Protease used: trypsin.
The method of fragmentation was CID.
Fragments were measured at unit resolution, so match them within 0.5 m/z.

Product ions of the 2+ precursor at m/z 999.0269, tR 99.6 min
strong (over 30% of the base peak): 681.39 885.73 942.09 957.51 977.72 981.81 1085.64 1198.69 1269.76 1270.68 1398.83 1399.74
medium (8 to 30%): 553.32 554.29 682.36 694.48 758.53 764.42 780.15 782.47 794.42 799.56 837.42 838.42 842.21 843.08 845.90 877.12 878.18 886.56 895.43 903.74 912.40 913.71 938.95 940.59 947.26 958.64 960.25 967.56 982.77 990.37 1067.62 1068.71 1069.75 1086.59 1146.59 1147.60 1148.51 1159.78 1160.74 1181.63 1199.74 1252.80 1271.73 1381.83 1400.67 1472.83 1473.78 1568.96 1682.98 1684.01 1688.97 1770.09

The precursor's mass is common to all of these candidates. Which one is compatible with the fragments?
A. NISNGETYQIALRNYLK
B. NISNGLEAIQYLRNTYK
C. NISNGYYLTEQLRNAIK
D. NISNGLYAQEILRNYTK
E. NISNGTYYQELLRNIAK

Result: B, NISNGLEAIQYLRNTYK. Tally of matched b and y ions: 8 for A, 16 for B, 6 for C, 10 for D and 7 for E.

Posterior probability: 99%
Fragment annotation: 885.73 -> y15^2, 1085.64 -> y8, 957.51 -> y7, 1198.69 -> y9, 681.39 -> y5, 1269.76 -> y10, 1270.68 -> y10 iso1, 942.09 -> y16^2, 1398.83 -> y11, 1399.74 -> y11 iso1, 1086.59 -> y8 iso1, 1199.74 -> y9 iso1, 794.42 -> y6, 958.64 -> y7 iso1, 842.21 -> y14^2, 895.43 -> b9-17, 1067.62 -> y8-18, 1770.09 -> y15, 1472.83 -> b13, 782.47 -> b8-17, 912.40 -> b9, 1568.96 -> y13, 1682.98 -> y14, 1473.78 -> b13 iso1, 682.36 -> y5 iso1, 1181.63 -> y9-17, 1684.01 -> y14 iso1, 940.59 -> y7-17, 799.56 -> b8